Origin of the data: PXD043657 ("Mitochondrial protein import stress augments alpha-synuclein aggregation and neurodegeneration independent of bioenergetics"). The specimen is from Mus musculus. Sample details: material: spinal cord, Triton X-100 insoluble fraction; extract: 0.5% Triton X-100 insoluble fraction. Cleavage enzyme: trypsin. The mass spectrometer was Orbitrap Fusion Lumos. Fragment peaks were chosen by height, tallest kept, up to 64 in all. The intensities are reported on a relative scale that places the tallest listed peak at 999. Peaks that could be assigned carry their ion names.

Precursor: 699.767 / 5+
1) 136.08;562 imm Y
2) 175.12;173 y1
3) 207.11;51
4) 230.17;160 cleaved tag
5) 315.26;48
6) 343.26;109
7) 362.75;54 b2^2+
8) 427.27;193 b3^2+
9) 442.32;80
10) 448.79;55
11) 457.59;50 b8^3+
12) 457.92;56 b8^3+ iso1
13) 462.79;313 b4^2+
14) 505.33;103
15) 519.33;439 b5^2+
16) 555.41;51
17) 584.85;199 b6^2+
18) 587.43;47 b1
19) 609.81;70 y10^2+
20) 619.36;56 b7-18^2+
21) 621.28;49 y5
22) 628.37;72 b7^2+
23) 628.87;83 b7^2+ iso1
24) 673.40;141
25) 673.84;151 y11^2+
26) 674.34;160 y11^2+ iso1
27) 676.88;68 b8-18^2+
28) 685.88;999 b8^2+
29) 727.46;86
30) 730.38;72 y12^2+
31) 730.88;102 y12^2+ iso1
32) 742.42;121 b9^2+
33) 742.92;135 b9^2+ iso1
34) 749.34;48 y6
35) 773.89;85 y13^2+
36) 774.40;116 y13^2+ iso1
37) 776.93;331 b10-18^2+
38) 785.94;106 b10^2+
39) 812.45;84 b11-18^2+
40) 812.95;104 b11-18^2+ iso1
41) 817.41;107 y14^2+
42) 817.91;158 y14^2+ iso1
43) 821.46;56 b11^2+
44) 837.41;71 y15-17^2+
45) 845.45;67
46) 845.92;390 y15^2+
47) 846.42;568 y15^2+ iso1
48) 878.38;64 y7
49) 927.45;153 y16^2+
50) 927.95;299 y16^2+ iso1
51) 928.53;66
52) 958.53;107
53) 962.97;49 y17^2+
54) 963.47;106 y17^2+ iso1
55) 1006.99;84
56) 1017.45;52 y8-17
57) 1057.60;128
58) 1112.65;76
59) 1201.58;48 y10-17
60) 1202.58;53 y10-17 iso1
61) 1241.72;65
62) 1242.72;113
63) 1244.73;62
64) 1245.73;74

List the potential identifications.
[TMT6plex]-K[TMT6plex]HEALMSDLSAYGSSIQALREQAQSC[Carbamidomethyl]R (secure, 99%)

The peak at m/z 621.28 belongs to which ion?
Ion: y5. m/z: 621.28. Corresponds to the last 5 residues (AQSCR), charge 1+.

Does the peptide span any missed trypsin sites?
Missed sites: 2, after K1 and R20.